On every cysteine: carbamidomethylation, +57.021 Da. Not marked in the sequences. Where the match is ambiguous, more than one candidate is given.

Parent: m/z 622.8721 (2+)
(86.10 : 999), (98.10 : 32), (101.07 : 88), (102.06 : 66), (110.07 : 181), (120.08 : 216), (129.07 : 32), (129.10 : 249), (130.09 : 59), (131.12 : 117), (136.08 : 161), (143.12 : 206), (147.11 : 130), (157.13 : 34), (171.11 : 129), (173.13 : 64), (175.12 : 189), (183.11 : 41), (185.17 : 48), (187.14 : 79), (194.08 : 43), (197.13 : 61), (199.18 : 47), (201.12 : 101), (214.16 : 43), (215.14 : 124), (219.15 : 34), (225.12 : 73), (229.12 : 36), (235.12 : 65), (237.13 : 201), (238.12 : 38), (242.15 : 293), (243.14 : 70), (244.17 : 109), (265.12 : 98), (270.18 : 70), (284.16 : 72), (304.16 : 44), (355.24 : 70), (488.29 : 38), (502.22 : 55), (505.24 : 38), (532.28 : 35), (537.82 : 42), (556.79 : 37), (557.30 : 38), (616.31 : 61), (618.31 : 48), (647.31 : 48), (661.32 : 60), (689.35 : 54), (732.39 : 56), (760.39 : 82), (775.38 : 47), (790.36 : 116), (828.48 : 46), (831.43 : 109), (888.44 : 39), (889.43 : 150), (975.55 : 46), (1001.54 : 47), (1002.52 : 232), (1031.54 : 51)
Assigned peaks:
y1	147.11
y2	244.17
y7	828.48
y8	975.55
y9²⁺	537.82
b2	171.11
b3	270.18
b6	661.32
b7	760.39
y1-H2O	129.10
y1-NH3	130.09
a2	143.12
Imm-L/I	86.10
Imm-E	102.06
Imm-F	120.08
Candidate sequences:
* GIVFEDVK(me)VPK: probable
Intensity explained: 39%; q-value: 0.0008; From protein: Medium-chain specific acyl-CoA dehydrogenase, mitochondrial (ACADM, P11310); Location: 249-259; Organism: Homo sapiens; Observed mass: 1243.730 Da

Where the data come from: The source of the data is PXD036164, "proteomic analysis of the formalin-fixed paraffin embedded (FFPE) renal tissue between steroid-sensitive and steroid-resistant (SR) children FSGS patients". The biological material was derived from Homo sapiens. Conditions of this sample: material: kidney biopsy, formalin-fixed paraffin-embedded; clinical group: focal segmental glomerulosclerosis (children). The proteins underwent trypsin digestion. The instrument was Q Exactive HF, and the fragmentation method was HCD.